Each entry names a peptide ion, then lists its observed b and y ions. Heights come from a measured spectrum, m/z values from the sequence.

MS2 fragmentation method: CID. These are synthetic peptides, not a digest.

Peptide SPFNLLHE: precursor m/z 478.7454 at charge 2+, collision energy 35
```text
{148.060, 56} "y1+";
{185.092, 222} "b2+";
{285.119, 315} "y2+";
{313.169, 19} "y5++";
{332.160, 185} "b3+";
{386.703, 593} "y6++";
{398.203, 352} "y3+";
{405.219, 519} "b7++";
{435.229, 1000} "y7++";
{446.203, 481} "b4+";
{511.287, 296} "y4+";
{559.287, 148} "b5+";
{625.330, 574} "y5+";
{672.372, 167} "b6+";
{772.399, 759} "y6+";
{809.430, 130} "b7+"
```

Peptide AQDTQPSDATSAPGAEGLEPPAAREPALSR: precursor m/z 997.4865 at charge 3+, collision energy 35
```text
{416.178, 20} "b4+";
{544.236, 50} "b5+";
{582.828, 60} "y11++";
{647.349, 10} "y12++";
{732.402, 20} "y14++";
{796.923, 10} "y15++";
{909.479, 200} "y18++";
{944.997, 50} "y19++";
{988.513, 40} "y20++";
{1039.037, 70} "y21++";
{1074.556, 70} "y22++";
{1132.069, 30} "y23++";
{1173.502, 20} "b12+";
{1175.585, 30} "y24++";
{1224.567, 1000} "b25++";
{1288.141, 50} "y26++";
{1338.665, 30} "y27++";
{1396.178, 60} "y28++";
{1826.804, 10} "b19+"
```